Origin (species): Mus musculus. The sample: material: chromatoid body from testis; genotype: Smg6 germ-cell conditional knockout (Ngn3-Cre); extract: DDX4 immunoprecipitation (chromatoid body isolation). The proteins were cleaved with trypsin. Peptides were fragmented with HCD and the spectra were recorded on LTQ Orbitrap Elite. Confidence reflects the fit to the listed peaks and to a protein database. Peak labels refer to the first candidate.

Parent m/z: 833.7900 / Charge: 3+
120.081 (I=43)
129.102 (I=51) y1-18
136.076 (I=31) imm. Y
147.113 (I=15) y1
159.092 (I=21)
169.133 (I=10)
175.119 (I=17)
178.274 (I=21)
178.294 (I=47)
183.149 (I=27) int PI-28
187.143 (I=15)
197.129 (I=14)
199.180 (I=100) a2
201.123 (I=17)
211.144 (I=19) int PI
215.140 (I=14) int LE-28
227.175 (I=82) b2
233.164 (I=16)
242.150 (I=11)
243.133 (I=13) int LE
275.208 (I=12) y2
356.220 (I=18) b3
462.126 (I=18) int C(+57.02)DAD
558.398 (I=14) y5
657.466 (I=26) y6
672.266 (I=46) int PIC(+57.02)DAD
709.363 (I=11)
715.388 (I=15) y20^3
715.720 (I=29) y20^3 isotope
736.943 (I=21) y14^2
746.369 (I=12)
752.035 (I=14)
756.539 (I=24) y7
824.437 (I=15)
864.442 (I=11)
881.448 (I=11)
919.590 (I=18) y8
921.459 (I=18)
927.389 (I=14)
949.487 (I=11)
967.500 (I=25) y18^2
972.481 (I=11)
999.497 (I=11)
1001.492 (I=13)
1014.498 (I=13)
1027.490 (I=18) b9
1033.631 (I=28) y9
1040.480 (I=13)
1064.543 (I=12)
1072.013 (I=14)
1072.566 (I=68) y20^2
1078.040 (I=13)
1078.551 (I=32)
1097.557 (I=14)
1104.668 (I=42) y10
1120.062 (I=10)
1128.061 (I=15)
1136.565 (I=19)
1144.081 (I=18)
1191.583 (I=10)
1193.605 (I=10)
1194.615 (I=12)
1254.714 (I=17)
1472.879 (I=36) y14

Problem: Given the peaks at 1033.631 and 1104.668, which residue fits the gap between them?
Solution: The spacing comes out at 71.037. That corresponds to alanine (A), residue mass 71.037.

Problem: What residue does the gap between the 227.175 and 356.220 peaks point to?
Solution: Observed difference: 129.045. Matching residue: glutamate (E). Residue mass: 129.043.

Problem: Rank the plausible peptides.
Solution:
#1 LLEPIC(+57.02)DADPSALANYVVALVKK [firm, 99%]